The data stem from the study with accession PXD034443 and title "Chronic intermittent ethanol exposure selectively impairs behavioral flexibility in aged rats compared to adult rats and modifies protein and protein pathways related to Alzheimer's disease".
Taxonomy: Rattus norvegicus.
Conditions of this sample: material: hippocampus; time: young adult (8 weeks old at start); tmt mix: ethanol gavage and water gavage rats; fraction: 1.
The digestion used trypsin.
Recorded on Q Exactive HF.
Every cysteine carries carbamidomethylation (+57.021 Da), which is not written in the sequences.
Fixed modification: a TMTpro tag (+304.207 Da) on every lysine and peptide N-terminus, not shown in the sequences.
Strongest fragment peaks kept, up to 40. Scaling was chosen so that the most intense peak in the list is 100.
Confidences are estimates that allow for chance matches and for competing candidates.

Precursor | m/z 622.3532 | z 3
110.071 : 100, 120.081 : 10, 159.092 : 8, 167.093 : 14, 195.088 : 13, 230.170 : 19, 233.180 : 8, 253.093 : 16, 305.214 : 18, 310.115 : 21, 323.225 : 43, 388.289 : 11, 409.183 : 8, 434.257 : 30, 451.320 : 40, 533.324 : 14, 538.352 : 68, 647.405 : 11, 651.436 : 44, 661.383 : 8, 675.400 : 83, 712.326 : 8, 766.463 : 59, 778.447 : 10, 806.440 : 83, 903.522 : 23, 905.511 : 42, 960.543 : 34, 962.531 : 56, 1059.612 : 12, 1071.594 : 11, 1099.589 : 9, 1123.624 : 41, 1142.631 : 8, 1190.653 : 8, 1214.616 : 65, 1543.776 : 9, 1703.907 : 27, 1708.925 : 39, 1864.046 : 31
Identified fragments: 110.071 Imm-H | 167.093 int(GH-CO) | 195.088 int(GH) | 253.093 int(HD) | 305.214 tag ion | 310.115 int(GHD) | 409.183 int(VGHD) | 434.257 b1+ | 451.320 y1+ | 538.352 y2+ | 647.405 a3+ | 651.436 y3+ | 675.400 b3+ | 766.463 y4+ | 778.447 a4+ | 806.440 b4+ | 903.522 y5+ | 905.511 b5+ | 960.543 y6+ | 962.531 b6+ | 1059.612 y7+ | 1071.594 a7+ | 1099.589 b7+ | 1190.653 y8+ | 1214.616 b8+
Assignment: EQLMVGHDISK
Assignment confidence: near certain
Modifications: only the fixed ones
Monoisotopic mass: 1864.0374 Da
Precursor error: +0.2 ppm
Bonds covered: 9 of 10
Residues the ladder does not order: Q2-L3